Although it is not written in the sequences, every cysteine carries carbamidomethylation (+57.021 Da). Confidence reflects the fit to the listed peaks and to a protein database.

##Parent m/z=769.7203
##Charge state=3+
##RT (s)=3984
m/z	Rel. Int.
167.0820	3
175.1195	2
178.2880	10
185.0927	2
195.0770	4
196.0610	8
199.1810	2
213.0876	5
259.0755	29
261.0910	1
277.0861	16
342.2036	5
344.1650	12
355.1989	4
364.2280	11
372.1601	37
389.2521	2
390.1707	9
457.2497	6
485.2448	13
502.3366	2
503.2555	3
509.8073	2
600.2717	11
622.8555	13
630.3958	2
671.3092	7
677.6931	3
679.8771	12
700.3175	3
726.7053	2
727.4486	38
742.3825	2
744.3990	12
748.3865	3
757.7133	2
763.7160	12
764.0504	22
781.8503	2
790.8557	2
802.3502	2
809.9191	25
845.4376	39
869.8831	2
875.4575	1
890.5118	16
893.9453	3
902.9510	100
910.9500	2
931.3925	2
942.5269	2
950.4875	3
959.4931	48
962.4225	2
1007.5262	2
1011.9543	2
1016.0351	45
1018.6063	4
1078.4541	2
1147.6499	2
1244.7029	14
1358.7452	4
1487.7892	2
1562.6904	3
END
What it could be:
1. EM[Oxidation]LLDAMENPEKYPQLTIR	firm, 99%
PTMs: oxidation on M2 | Elemental formula: C100H163N25O33S2 | Calculated monoisotopic mass: 2306.1287 Da | Matched intensity: 90% | Backbone bonds with an ion: 17 of 18 | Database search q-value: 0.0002 | Protein match: Formate acetyltransferase 1 (pflB, P09373) | Organism: Escherichia coli | Order not fixed by the main ion series: T17-I18
Peak labels: 175.1195 = y1; 213.0876 = b2-CH4SO; 259.0755 = b2-H2O; 261.0910 = int(ME); 277.0861 = b2; 342.2036 = int(LLD); 355.1989 = int(PEK); 364.2280 = y6^2+; 372.1601 = b3-H2O; 389.2521 = y3; 390.1707 = b3; 485.2448 = b4-H2O; 502.3366 = y4; 503.2555 = b4; 509.8073 = y8^2+; 600.2717 = b5-H2O; 622.8555 = y10^2+; 630.3958 = y5; 671.3092 = b6-H2O; 677.6931 = y17^3+; 679.8771 = y11^2+; 700.3175 = b12-H2O^2+; 726.7053 = y18^3+; 727.4486 = y6; 744.3990 = y12^2+; 748.3865 = parent-CH4SO^3+; 763.7160 = parent-H2O^3+; 764.0504 = parent-NH3^3+; 781.8503 = b13-H2O^2+; 790.8557 = b13^2+; 802.3502 = b7-H2O; 809.9191 = y13^2+; 845.4376 = y14^2+; 890.5118 = y7; 893.9453 = y15-H2O^2+; 902.9510 = y15^2+; 931.3925 = b8-H2O; 950.4875 = y16-H2O^2+; 959.4931 = y16^2+; 1007.5262 = y17-NH3^2+; 1016.0351 = y17^2+; 1018.6063 = y8; 1147.6499 = y9; 1244.7029 = y10; 1358.7452 = y11; 1487.7892 = y12; 1562.6904 = b13-H2O

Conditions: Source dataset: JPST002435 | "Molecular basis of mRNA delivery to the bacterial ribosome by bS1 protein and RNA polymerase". The material is from Escherichia coli. Sample conditions: fraction: peptide SEC fraction 8. Proteins were cut into peptides with trypsin. Setup: Orbitrap Fusion Lumos, HCD.